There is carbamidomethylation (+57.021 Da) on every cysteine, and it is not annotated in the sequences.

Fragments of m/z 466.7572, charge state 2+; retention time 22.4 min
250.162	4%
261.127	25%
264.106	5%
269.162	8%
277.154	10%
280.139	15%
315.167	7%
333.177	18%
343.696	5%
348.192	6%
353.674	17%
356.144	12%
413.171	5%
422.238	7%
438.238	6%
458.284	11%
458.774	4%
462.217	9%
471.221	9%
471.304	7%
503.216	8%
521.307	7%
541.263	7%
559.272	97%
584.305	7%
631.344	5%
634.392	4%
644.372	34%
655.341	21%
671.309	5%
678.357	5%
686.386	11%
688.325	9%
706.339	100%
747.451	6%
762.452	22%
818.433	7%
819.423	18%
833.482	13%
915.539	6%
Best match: LLFPEEGK
Match confidence: 99%
Precursor error: -1.8 ppm
Explained intensity: 55%
Cleavages seen: 5 of 7
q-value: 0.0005
From protein: Iron-chelator utilization protein (MXAN_3639, Q1D697)
Location: 57-64
Protein's organism: Myxococcus xanthus
Neutral mass: 931.500 Da
Residues whose order the peaks leave open: E6-K8
Ions assigned: 280.14 [y5^2]; 315.17 [y3-H2O]; 333.18 [y3]; 353.67 [y6^2]; 356.14 [internal PEE]; 462.22 [y4]; 503.22 [internal FPEE]; 541.26 [y5-H2O]; 559.27 [y5]; 688.33 [y6-H2O]; 706.34 [y6]; 819.42 [y7]
Likely interfering peptide: VAGALVGFAK [z=2] - 422.24 [y4]; 521.31 [y5]; 634.39 [y6]; 762.45 [y8]; 833.48 [y9]

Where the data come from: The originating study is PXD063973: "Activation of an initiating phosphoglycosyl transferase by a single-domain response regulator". Species sampled: Myxococcus xanthus DK 1622. Conditions of this sample: strain: DK1622 background; material: cells. The sample was digested using trypsin. Acquired on Orbitrap Exploris 480 with HCD.